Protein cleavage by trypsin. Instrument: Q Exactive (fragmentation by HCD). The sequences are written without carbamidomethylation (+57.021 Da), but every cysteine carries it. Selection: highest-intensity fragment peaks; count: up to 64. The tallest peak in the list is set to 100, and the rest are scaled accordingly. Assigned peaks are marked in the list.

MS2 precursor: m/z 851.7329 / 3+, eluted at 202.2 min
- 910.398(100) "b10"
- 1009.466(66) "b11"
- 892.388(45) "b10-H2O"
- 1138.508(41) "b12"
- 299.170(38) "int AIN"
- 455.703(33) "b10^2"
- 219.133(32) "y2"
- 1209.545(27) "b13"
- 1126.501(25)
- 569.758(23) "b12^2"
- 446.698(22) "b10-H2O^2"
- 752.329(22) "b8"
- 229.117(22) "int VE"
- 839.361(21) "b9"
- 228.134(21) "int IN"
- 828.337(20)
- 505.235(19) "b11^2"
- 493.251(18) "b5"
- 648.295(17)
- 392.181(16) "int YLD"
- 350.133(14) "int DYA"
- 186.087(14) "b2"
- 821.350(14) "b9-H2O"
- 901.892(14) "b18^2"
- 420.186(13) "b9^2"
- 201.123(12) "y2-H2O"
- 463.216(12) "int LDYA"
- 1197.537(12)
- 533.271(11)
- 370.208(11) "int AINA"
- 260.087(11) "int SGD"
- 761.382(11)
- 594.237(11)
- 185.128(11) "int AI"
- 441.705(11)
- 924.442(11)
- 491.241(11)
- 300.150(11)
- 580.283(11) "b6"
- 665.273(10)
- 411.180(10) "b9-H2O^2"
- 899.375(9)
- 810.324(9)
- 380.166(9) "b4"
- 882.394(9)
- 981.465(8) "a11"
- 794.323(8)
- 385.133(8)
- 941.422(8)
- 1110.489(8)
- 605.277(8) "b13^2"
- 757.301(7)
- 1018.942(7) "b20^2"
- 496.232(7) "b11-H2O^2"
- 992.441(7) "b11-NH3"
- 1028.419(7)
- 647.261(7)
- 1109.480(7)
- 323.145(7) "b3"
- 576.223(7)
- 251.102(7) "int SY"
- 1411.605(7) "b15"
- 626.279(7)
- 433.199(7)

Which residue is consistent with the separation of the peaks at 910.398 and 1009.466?
Difference 99.068, in line with valine (V) (residue mass 99.068).

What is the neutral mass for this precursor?
A neutral mass of 2552.177 Da follows from (m/z − 1.00728) × 3.

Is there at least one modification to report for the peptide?
Yes, modified as follows: deamidation on N14.

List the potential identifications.
ANHGLSGDSAVEAN[Deamidated]SYLDYAINALS
Confidence: very likely

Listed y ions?
y2.

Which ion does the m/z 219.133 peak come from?
m/z 219.133 is y2: the last 2 residues (LS), charge 1+.